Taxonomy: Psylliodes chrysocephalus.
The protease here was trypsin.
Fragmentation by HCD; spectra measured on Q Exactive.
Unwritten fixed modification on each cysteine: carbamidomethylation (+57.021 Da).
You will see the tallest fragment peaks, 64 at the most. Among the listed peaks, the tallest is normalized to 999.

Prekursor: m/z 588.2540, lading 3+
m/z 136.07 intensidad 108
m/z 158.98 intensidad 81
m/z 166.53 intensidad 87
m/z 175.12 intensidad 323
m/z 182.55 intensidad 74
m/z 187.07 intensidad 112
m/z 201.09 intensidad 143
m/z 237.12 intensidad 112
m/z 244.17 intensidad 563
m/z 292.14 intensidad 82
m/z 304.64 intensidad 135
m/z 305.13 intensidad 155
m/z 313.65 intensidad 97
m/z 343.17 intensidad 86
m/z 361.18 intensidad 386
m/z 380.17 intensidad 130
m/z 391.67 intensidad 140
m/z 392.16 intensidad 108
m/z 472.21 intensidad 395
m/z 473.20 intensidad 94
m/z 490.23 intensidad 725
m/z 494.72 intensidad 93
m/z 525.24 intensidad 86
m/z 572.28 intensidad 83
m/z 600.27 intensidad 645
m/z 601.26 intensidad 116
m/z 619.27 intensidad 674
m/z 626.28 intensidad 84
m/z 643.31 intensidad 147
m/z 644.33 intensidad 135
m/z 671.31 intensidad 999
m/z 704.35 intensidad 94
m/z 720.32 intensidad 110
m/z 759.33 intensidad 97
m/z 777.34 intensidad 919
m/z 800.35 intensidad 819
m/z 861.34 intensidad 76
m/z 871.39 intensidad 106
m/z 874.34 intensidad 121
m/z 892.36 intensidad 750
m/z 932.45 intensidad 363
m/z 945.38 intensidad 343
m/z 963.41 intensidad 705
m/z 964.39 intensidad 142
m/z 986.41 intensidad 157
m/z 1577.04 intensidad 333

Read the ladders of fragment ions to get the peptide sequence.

The uncharged mass of the precursor at m/z 588.2540 (3+) is 1761.740 Da.

y series | from C-terminus | start H2O + H+ (19.018):
y1 175.12: +156.10 = R
y? 361.18: +186.06 = tentatively W, or A + D, or E + G, order unknown
y? 490.23: +129.05 = E
y? 619.27: +129.04 = E
y? 720.32: +101.05 = T
y? 777.34: +57.02 = G
y? 892.36: +115.02 = D
y? 963.41: +71.05 = A
Last y -> MH+ (whole peptide): 799.34 = a gap, left open

With a proton (1.007) as the starting point, the b ladder from the N-terminus reads:
b? 343.17: +342.16 = tentatively R + W, order unknown
b? 472.21: +129.04 = E
b? 600.27: +128.06 = Q
b? 671.31: +71.04 = A
b? 800.35: +129.04 = E
b? 871.39: +71.04 = A
b? 986.41: +115.02 = D

Sequence with mass gaps: [342.16 Da]EQAEADGTEE[186.06 Da]R.

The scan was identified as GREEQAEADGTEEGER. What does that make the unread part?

Gap 342.16 -> GRE (342.165)
Gap 186.06 -> GE (186.064)
Whole peptide: calculated 1761.740 Da, measured 1761.740.

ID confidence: secure
Ions assigned: 671.31 [b6], 777.34 [y7], 800.35 [b7], 892.36 [y8], 490.23 [y4], 963.41 [y9], 619.27 [y5], 600.27 [b5], 472.21 [b4], 361.18 [y3], 945.38 [y9-H2O], 175.12 [y1], 986.41 [b9], 643.31 [a6], 201.09 [int(AE)], 391.67 [b7-H2O 2+], 380.17 [y7-H2O 2+], 874.34 [y8-H2O], 601.26 [y5-H2O], 187.07 [int(AD)], 720.32 [y6], 392.16 [b7-NH3 2+], 871.39 [b8], 759.33 [y7-H2O], 473.20 [y4-NH3], 343.17 [b3], 572.28 [a5]